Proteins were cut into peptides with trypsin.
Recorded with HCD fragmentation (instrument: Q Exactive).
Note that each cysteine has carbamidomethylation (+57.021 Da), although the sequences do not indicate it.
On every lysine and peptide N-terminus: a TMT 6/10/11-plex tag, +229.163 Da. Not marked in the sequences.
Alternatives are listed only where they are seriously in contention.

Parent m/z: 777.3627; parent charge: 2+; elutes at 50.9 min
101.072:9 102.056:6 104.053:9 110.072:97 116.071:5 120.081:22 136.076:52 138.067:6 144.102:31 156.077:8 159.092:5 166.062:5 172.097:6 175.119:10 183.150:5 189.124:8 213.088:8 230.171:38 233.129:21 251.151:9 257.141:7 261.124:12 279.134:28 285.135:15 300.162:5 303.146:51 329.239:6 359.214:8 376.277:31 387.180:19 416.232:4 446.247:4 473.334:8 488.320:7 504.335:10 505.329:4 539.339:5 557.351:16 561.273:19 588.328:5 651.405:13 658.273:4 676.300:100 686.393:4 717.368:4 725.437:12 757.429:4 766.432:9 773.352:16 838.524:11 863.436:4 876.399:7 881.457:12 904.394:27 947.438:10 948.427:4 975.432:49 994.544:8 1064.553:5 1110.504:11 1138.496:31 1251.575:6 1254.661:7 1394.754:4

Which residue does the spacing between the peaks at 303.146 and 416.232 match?
Gap: 113.086 | Match: leucine or isoleucine (L/I) | Residue mass: 113.084

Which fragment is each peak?
y2+ +HF at 303.146, y3+ +I at 416.232, b1+ +E at 359.214, b2+ +S at 446.247, b3+ +D at 561.273, b4+ +D at 676.300, b5+ +P at 773.352, b6+ +M at 904.394, b7+ +A at 975.432, b8+ +Y at 1138.496, b9+ +I at 1251.575, y2-H2O+ at 285.135, a6+ at 876.399, a7+ at 947.438, a8+ at 1110.504, int. DP at 213.088, int. IH at 251.151, imm(E) at 102.056, imm(M) at 104.053, imm(H) at 110.072, imm(F) at 120.081, imm(Y) at 136.076, tag ion at 230.171

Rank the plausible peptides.
ESDDPMAYIHF 99%

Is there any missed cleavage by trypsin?
The peptide contains none.

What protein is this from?
Endoplasmin (HSP90B1, P14625), residues 365 to 375.